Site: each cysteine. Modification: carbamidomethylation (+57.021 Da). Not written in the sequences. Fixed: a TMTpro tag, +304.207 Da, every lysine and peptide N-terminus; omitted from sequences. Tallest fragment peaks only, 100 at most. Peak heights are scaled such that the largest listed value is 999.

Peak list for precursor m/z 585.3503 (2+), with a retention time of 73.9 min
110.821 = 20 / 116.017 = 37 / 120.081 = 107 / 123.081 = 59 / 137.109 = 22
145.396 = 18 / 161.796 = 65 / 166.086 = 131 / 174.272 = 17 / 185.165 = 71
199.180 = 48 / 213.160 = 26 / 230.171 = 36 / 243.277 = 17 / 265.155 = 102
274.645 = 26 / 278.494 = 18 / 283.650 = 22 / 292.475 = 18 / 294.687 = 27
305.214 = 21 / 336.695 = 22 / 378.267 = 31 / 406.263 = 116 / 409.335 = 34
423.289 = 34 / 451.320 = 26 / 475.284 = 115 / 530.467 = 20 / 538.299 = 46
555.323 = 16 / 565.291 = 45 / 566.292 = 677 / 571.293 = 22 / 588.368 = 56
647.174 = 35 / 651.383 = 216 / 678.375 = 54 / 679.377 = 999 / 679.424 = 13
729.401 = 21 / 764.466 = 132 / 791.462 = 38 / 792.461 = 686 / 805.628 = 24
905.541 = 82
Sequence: TCLLIVF
Estimated confidence: 0.98
PTMs: only the fixed ones
Chemical formula: C49[13C]7H93N9[15N]2O13S
Neutral mass: 1168.686 Da
Fragment annotation: {"120.081": "imm F", "166.086": "y1", "185.165": "internal IV-28", "213.160": "internal IV", "265.155": "y2", "305.214": "intact tag", "378.267": "a1", "406.263": "b1", "538.299": "a2", "566.292": "b2", "651.383": "a3", "679.377": "b3", "764.466": "a4", "792.461": "b4", "905.541": "b5"}

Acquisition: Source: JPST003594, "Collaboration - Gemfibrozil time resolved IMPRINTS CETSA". The origin of the sample is Homo sapiens. Conditions of this sample: strain: PC3; fraction: 18. Digestion was done with trypsin. Recorded with HCD fragmentation (instrument: Q Exactive).